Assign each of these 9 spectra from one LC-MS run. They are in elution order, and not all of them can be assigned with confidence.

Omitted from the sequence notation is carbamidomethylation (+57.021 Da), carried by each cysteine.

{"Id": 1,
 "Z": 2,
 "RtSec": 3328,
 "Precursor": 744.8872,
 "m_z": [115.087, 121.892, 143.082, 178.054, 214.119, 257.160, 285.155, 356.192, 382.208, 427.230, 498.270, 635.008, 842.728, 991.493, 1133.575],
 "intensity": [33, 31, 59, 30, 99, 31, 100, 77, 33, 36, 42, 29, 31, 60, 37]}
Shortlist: {"AAAAAAAGGTAATASDLK": "90%"}
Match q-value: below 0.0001; Taxon: Leishmania tarentolae; Neutral mass: 1487.760 Da; Order not fixed by the main ion series: G8-K18
Peak identities:
* 991.493 = y11
* 1133.575 = y13 +AA
* 143.082 = b2 +AA
* 214.119 = b3 +A
* 285.155 = b4 +A
* 356.192 = b5 +A
* 427.230 = b6 +A
* 498.270 = b7 +A
* 115.087 = a2
* 257.160 = a4

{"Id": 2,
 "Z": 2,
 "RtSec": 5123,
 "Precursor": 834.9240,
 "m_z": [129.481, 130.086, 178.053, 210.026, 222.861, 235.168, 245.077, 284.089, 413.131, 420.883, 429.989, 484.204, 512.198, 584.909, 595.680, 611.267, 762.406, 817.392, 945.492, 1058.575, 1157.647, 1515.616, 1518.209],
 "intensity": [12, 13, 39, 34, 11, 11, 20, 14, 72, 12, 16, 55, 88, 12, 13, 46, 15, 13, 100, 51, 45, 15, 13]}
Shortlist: {"(-17.03)-QGDEVVIGQCRPLSK": "90%"}
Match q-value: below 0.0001; Taxon: Leishmania tarentolae; Neutral mass: 1667.833 Da; Order not fixed by the main ion series: Q1-D3, G8-K15
Peak identities:
* 945.492 = y8
* 1058.575 = y9 +I
* 1157.647 = y10 +V
* 284.089 = b3 +(-17.03)-QGD
* 413.131 = b4 +E
* 512.198 = b5 +V
* 611.267 = b6 +V
* 130.086 = y1-17
* 484.204 = a5
* 245.077 = DE internal

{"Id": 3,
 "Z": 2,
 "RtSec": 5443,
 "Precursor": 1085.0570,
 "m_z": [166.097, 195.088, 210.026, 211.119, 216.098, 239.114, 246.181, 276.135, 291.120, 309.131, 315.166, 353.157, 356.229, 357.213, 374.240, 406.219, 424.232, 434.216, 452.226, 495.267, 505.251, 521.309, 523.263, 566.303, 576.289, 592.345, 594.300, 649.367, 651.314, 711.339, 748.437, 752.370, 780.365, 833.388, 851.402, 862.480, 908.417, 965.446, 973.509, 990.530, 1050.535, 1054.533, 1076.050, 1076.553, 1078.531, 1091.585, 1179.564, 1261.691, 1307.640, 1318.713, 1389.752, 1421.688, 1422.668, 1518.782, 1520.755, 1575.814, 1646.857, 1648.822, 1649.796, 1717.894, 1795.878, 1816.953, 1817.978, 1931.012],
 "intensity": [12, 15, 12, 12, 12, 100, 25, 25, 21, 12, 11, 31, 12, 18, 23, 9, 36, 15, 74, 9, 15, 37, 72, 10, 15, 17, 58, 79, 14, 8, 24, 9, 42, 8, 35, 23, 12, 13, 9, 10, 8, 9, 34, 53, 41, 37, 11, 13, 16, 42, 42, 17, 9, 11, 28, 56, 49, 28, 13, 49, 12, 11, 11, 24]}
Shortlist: {"HTNVAAGEAGGITQNVGAFQVK": "99%"}
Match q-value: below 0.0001; Taxon: Leishmania tarentolae; Neutral mass: 2168.099 Da; Order not fixed by the main ion series: H1-T2, V21-K22
Peak identities:
* 246.181 = y2 +VK
* 374.240 = y3 +Q
* 521.309 = y4 +F
* 592.345 = y5 +A
* 649.367 = y6 +G
* 748.437 = y7 +V
* 862.480 = y8 +N
* 990.530 = y9 +Q
* 1091.585 = y10 +T
* 1261.691 = y12 +GI
* 1318.713 = y13 +G
* 1389.752 = y14 +A
* 1518.782 = y15 +E
* 1575.814 = y16 +G
* 1646.857 = y17 +A
* 1717.894 = y18 +A
* 1816.953 = y19 +V
* 1931.012 = y20 +N
* 239.114 = b2 +HT
* 353.157 = b3 +N
* 452.226 = b4 +V
* 523.263 = b5 +A
* 594.300 = b6 +A
* 780.365 = b8 +GE
* 851.402 = b9 +A
* 908.417 = b10 +G
* 965.446 = b11 +G
* 1078.531 = b12 +I
* 1307.640 = b14 +TQ
* 1421.688 = b15 +N
* 711.339 = b15^2
* 1520.755 = b16 +V
* 1795.878 = b19 +GAF
* 356.229 = y3-18
* 357.213 = y3-17
* 973.509 = y9-17
* 434.216 = b4-18
* 505.251 = b5-18
* 576.289 = b6-18
* 833.388 = b9-18
* 752.370 = b16-17^2
* 211.119 = a2
* 424.232 = a4
* 495.267 = a5
* 566.303 = a6
* 1050.535 = a12
* 1076.050 = precursor-18^2
* 1076.553 = precursor-17^2
* 216.098 = TN internal
* 276.135 = FQ internal
* 315.166 = TNV internal

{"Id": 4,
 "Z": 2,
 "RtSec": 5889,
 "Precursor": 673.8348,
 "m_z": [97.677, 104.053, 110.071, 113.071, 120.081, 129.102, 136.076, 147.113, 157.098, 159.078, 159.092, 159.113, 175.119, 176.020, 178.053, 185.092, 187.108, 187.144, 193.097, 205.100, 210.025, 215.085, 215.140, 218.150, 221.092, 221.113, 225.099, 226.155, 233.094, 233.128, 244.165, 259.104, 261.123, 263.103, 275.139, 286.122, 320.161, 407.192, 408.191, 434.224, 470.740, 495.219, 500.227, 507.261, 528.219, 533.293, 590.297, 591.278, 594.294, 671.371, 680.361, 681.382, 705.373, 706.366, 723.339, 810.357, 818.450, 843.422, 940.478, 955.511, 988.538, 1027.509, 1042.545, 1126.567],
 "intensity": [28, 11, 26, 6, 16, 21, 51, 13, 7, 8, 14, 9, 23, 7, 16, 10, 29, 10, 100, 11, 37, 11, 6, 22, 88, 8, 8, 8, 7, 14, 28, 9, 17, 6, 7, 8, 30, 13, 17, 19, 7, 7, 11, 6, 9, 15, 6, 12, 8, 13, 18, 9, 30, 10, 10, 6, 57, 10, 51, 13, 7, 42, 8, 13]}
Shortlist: {"GYVSPYFVTDAK": "99%"}
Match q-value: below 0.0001; Neutral mass: 1345.655 Da; Order not fixed by the main ion series: G1-Y2, T9-D10
Peak identities:
* 147.113 = y1 +K
* 218.150 = y2 +A
* 434.224 = y4 +TD
* 533.293 = y5 +V
* 680.361 = y6 +F
* 843.422 = y7 +Y
* 940.478 = y8 +P
* 470.740 = y8^2
* 1027.509 = y9 +S
* 1126.567 = y10 +V
* 221.092 = b2 +GY
* 320.161 = b3 +V
* 407.192 = b4 +S
* 129.102 = y1-18
* 193.097 = a2
* 157.098 = SP-28 internal
* 159.113 = VS-28 internal
* 185.092 = SP internal
* 187.108 = VS internal
* 233.128 = PY-28 internal
* 261.123 = PY internal
* 408.191 = PYF internal
* 507.261 = PYFV internal
* 723.339 = PYFVTD internal
* 120.081 = immonium F
* 136.076 = immonium Y

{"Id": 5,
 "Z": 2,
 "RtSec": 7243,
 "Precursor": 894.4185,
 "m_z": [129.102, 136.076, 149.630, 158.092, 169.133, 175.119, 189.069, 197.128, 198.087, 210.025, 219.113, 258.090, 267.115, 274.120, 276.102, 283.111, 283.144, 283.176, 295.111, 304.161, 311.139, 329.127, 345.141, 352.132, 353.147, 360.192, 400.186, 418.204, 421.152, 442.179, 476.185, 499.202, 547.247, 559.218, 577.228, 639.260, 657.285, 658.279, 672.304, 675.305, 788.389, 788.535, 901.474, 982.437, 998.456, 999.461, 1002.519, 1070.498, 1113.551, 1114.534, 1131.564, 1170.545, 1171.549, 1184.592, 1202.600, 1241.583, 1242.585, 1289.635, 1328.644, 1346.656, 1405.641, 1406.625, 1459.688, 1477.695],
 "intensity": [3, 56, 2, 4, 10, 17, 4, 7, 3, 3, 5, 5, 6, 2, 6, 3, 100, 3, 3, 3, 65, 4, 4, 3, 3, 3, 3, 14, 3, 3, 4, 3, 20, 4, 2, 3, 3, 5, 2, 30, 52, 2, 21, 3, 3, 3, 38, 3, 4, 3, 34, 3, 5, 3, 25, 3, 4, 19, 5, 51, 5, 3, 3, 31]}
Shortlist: {"FYMGSAETILQENER": "99%"}
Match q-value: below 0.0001; Taxon: Leishmania tarentolae; Neutral mass: 1786.822 Da; Order not fixed by the main ion series: F1-Y2
Peak identities:
* 175.119 = y1 +R
* 304.161 = y2 +E
* 418.204 = y3 +N
* 547.247 = y4 +E
* 675.305 = y5 +Q
* 788.389 = y6 +L
* 901.474 = y7 +I
* 1002.519 = y8 +T
* 1131.564 = y9 +E
* 1202.600 = y10 +A
* 1289.635 = y11 +S
* 1346.656 = y12 +G
* 1477.695 = y13 +M
* 311.139 = b2 +FY
* 442.179 = b3 +M
* 499.202 = b4 +G
* 1241.583 = b11
* 158.092 = y1-17
* 658.279 = y5-17
* 1113.551 = y9-18
* 1114.534 = y9-17
* 1184.592 = y10-18
* 1328.644 = y12-18
* 1459.688 = y13-18
* 639.260 = b6-18
* 982.437 = b9-18
* 283.144 = a2
* 189.069 = MG internal
* 258.090 = MGS-18 internal
* 267.115 = YM-28 internal
* 276.102 = MGS internal
* 295.111 = YM internal
* 345.141 = GSAE internal
* 352.132 = YMG internal
* 136.076 = immonium Y
* 1242.585 = b11 iso1

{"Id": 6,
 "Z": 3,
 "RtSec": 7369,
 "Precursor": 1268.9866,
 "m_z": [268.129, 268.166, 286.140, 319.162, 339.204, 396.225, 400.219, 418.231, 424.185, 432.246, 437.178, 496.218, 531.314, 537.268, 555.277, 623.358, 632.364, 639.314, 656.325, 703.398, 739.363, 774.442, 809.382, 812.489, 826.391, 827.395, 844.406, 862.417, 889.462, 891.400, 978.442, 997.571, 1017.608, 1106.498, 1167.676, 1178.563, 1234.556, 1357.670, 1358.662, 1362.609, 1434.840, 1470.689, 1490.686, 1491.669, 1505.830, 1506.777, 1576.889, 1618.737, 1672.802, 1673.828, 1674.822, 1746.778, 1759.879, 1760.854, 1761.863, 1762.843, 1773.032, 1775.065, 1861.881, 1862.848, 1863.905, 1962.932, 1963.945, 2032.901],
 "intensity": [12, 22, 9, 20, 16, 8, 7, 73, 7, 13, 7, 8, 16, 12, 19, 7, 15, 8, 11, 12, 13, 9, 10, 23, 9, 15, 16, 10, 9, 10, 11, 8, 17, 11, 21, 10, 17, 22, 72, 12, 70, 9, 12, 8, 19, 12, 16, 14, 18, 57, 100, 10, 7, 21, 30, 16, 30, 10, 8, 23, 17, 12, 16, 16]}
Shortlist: {"TASMLSHYSQQQQQQQSAPVAAPAVGLANPLAIPSSK": "90%"}
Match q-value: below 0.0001; Taxon: Leishmania tarentolae; Neutral mass: 3803.938 Da; Order not fixed by the main ion series: T1-Y8, Q16-A18, P19-V20, P23-V25, G26-L27, A28-N29, P30-A32, P34-K37
Peak identities:
* 418.231 = y4
* 531.314 = y5 +I
* 812.489 = y8 +PLA
* 997.571 = y10 +AN
* 1167.676 = y12 +GL
* 1434.840 = y15 +PAV
* 1576.889 = y17 +AA
* 1773.032 = y19 +PV
* 891.400 = b8
* 978.442 = b9 +S
* 1106.498 = b10 +Q
* 1234.556 = b11 +Q
* 1362.609 = b12 +Q
* 1490.686 = b13 +Q
* 1618.737 = b14 +Q
* 1746.778 = b15 +Q
* 2032.901 = b18 +QSA
* 400.219 = y4-18
* 268.166 = APV internal
* 339.204 = APVA internal
* 396.225 = LANP internal
Likely also present: SSPTSLTTSPAFPENQDAASIIDGK [z=2] - y3 319.162, y4 432.246, y6 632.364, y7 703.398, y8 774.442, b9 862.417, y9 889.462, y13 1357.670

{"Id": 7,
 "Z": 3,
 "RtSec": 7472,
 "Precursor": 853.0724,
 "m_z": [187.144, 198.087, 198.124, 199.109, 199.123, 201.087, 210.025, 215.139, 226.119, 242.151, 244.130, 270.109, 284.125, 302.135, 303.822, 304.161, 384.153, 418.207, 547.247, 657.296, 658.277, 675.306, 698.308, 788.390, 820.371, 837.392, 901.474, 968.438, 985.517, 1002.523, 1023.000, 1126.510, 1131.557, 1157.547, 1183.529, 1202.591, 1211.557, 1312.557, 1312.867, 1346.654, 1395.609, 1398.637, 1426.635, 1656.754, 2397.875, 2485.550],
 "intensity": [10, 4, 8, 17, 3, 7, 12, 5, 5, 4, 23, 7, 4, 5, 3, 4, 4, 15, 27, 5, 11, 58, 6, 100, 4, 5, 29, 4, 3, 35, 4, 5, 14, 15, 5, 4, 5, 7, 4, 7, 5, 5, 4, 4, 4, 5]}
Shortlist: {"AATPGDTRFYMGSAETILQENER": "99%"}
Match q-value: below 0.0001; Taxon: Leishmania tarentolae; Neutral mass: 2556.195 Da; Order not fixed by the main ion series: A1-T3, P4-D6, T7-M11, G12-S13, E22-R23
Peak identities:
* 304.161 = y2 +ER
* 418.207 = y3 +N
* 547.247 = y4 +E
* 675.306 = y5 +Q
* 788.390 = y6 +L
* 901.474 = y7 +I
* 1002.523 = y8 +T
* 1131.557 = y9 +E
* 1202.591 = y10 +A
* 1346.654 = y12 +GS
* 1023.000 = y17^2
* 1157.547 = y20^2 +PGD
* 244.130 = b3 +AAT
* 1211.557 = b11
* 1426.635 = b14 +GSA
* 1656.754 = b16 +ET
* 657.296 = y5-18
* 658.277 = y5-17
* 226.119 = b3-18
* 820.371 = b16-17^2
* 1183.529 = b22-17^2
* 187.144 = TI-28 internal
* 199.109 = TP internal
* 201.087 = AE internal
* 215.139 = TI internal
* 242.151 = LQ internal
* 270.109 = PGD internal
* 284.125 = AET-18 internal
* 302.135 = AET internal

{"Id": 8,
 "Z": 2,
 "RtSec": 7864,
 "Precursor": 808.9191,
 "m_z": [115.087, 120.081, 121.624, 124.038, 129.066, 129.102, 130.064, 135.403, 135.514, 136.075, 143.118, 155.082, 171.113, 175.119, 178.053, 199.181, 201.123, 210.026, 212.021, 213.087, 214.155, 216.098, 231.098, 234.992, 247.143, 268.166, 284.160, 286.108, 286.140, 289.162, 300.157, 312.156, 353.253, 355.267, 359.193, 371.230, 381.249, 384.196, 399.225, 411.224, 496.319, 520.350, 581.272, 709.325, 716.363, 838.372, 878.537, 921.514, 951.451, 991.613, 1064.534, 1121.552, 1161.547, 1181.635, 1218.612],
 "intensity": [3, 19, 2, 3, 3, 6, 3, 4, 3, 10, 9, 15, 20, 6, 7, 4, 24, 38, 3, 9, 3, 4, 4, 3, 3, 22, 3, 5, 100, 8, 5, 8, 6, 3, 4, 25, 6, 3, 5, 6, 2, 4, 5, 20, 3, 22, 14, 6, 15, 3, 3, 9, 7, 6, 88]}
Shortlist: {"VADIPGLIEGAYENR": "65%", "VADLPGLIEGAYENR": "30%"}
Neutral mass: 1615.824 Da
Peak identities, taking the likeliest candidate:
* 175.119 = y1 +R
* 289.162 = y2 +N
* 581.272 = y4 +YE
* 709.325 = y6 +GA
* 838.372 = y7 +E
* 951.451 = y8 +I
* 1064.534 = y9 +L
* 1121.552 = y10 +G
* 1218.612 = y11 +P
* 171.113 = b2 +VA
* 286.140 = b3 +D
* 399.225 = b4 +I
* 1181.635 = b12-18
* 143.118 = a2
* 371.230 = a4
* 129.066 = GA internal
* 155.082 = PG internal
* 268.166 = IPG internal
* 300.157 = ADI internal
* 381.249 = IPGL internal
* 136.075 = immonium Y

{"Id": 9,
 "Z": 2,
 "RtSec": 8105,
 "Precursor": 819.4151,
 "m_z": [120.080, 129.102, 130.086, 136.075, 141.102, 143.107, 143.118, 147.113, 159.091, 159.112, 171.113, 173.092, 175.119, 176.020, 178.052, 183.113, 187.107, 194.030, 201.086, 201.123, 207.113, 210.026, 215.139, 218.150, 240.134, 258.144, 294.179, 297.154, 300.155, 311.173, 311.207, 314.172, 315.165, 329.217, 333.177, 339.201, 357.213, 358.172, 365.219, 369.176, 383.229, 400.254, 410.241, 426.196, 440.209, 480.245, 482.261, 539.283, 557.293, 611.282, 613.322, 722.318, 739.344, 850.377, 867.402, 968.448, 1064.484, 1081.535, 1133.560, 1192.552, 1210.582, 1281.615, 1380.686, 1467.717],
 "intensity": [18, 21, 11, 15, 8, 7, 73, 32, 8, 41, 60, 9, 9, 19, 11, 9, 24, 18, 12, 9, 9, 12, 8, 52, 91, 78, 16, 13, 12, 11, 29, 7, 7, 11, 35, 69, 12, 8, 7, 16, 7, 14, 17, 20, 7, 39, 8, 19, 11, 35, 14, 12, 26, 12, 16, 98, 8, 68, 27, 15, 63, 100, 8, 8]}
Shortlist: {"GLSVAELTQQMFDAK": "99%"}
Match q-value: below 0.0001; Neutral mass: 1636.816 Da; Order not fixed by the main ion series: G1-L2
Peak identities:
* 147.113 = y1 +K
* 218.150 = y2 +A
* 333.177 = y3 +D
* 480.245 = y4 +F
* 611.282 = y5 +M
* 739.344 = y6 +Q
* 867.402 = y7 +Q
* 968.448 = y8 +T
* 1081.535 = y9 +L
* 1210.582 = y10 +E
* 1281.615 = y11 +A
* 1380.686 = y12 +V
* 1467.717 = y13 +S
* 171.113 = b2 +GL
* 258.144 = b3 +S
* 357.213 = b4 +V
* 557.293 = b6 +AE
* 129.102 = y1-18
* 130.086 = y1-17
* 201.123 = y2-17
* 315.165 = y3-18
* 722.318 = y6-17
* 850.377 = y7-17
* 240.134 = b3-18
* 339.201 = b4-18
* 410.241 = b5-18
* 539.283 = b6-18
* 143.118 = a2
* 329.217 = a4
* 159.112 = SV-28 internal
* 173.092 = AE-28 internal
* 187.107 = SV internal
* 201.086 = AE internal
* 215.139 = LT internal
* 300.155 = VAE internal
* 314.172 = AEL internal
* 358.172 = TQQ internal
* 120.080 = immonium F

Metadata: The study covers Leishmania tarentolae and Trypanosoma cruzi cruzi. Digested with trypsin. Recorded with HCD fragmentation (instrument: Q Exactive).